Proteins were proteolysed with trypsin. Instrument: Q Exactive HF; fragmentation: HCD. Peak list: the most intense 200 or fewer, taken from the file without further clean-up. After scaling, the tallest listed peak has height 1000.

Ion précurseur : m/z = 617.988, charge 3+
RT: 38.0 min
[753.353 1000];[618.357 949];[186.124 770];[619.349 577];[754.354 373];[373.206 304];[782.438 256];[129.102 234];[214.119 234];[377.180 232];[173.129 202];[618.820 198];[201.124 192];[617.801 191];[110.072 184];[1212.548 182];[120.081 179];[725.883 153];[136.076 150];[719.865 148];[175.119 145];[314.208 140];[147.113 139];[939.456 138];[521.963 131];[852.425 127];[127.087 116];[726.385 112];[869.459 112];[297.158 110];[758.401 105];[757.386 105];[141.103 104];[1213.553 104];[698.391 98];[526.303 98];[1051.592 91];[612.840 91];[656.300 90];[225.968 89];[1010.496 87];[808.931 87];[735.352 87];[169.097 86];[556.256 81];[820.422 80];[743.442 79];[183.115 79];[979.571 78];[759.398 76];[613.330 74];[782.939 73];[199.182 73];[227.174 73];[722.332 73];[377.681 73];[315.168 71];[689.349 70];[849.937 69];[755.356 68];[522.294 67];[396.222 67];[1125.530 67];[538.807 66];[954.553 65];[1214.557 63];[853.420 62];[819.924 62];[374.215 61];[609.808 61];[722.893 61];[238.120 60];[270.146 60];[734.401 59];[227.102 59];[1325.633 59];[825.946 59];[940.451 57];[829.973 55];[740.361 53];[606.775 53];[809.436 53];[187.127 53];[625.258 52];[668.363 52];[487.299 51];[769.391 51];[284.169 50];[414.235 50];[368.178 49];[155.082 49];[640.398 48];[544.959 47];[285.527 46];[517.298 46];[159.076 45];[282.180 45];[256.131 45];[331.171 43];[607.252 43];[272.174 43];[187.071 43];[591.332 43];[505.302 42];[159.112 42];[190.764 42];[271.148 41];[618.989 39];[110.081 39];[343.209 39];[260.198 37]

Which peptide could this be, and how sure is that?
  NVTVLLSDASVPGEGEHK - 99%

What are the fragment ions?
immonium H (110.072) | int PG-28 (127.087) | y1-18 (129.102) | y1 (147.113) | int PG (155.082) | int AS (159.076) | int VT-28 (173.129) | int VT-18 (183.115) | a2 (186.124) | int DA (187.071) | a2 13C (187.127) | int LL-28 (199.182) | int VT (201.124) | b2 (214.119) | int LL (227.174) | y2 (284.169) | b3-18 (297.158) | int TVL (314.208) | b3 (315.168) | y7-18^2 (368.178) | y7^2 (377.180) | y7^2 13C (377.681) | b4-18 (396.222) | b4 (414.235) | y12^2 (606.775) | b6 (640.398) | y6 (656.300) | y14^2 (719.865) | y7-18 (735.352) | y7 (753.353) | y7 13C (754.354) | y7 13C2 (755.356) | y15^2 (769.391) | y16^2 (819.924) | y16^2 13C (820.422) | y8 (852.425) | y17^2 (869.459) | y9 (939.456) | y9 13C (940.451) | y10 (1010.496) | y11 (1125.530) | y12 (1212.548) | y12 13C (1213.553) | y12 13C2 (1214.557) | y13 (1325.633)

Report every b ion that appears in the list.
b2, b3, b4 and b6.

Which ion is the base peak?
You are looking at y7 at m/z 753.353, which corresponds to the last 7 residues (PGEGEHK), charge 1+.